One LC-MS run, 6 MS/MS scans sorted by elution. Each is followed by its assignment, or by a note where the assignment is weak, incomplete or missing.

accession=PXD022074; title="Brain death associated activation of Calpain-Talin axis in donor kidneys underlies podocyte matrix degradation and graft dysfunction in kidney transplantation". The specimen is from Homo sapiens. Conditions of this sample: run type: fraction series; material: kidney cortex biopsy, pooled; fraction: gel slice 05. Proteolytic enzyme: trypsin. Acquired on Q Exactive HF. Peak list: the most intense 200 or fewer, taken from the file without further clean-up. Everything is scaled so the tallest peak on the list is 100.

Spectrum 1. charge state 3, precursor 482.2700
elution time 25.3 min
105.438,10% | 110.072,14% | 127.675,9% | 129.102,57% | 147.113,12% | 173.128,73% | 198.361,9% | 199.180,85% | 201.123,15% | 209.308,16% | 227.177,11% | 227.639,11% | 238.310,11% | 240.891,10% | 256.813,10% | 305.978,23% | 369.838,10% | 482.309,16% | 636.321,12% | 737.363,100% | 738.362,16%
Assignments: none made
Peptide call: no reliable match

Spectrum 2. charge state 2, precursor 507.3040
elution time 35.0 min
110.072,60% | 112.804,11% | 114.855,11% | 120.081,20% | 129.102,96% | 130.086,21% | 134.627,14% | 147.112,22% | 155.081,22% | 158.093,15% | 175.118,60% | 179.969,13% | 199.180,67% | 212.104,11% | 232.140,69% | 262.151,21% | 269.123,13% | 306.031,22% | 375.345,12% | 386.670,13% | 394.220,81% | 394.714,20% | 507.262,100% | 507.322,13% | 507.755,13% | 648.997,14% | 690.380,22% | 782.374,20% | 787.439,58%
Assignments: none made
Peptide call: no confident match

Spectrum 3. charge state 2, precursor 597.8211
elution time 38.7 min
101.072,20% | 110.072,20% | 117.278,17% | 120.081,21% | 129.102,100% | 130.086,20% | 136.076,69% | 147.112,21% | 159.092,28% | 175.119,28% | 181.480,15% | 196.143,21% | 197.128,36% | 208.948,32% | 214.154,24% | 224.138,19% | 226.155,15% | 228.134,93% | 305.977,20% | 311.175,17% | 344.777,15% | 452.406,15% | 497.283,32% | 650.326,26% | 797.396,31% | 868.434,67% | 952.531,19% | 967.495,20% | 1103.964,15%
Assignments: y1 +R = 175.119; y5 = 650.326; y6 +F = 797.396; y7 +A = 868.434; y8 +V = 967.495; b2 +LN = 228.134; immonium F = 120.081
Peptide call: LNVAFMESKR
How sure: fairly confident, 90%
Mods: none | Calculated mass: 1193.6227 Da | Error: +4.2 ppm | Protein: Supervillin (SVIL, O95425)

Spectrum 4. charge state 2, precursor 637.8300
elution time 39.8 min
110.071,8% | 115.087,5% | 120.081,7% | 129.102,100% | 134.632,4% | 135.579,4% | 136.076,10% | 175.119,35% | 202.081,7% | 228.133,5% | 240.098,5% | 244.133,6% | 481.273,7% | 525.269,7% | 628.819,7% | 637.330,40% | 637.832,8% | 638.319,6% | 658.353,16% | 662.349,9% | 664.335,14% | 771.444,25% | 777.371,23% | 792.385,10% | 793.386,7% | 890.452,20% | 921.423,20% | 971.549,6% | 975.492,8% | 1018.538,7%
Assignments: none made
Peptide call: no reliable match

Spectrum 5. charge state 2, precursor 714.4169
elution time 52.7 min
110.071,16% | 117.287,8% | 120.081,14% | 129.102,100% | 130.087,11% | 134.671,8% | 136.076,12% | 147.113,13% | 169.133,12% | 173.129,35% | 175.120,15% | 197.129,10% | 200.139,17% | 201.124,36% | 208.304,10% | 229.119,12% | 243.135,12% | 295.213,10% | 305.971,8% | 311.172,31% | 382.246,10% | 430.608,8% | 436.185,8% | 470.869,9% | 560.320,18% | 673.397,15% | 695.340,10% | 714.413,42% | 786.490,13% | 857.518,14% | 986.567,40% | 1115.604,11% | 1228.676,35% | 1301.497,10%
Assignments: y1 +R = 175.120; y6 = 560.320; y7 +L = 673.397; y8 +I = 786.490; y9 +A = 857.518; y10 +E = 986.567; y11 +E = 1115.604; y12 +L = 1228.676; b2 +AK = 200.139; b3-H2O = 295.213; parent++ = 714.413
Peptide call: AKLEEAILGSIGAR
How sure: confident, 99%
Mods: none | Calculated mass: 1426.8144 Da | Error: +3.4 ppm | Protein: Dedicator of cytokinesis protein 7 (DOCK7, Q96N67)

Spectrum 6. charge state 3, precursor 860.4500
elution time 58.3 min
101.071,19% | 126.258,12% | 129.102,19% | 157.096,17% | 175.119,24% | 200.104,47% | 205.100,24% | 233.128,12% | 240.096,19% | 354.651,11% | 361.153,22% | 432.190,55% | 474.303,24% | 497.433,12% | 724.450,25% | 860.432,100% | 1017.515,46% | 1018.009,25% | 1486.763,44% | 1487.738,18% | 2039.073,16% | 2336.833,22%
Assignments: none made
Peptide call: no confident match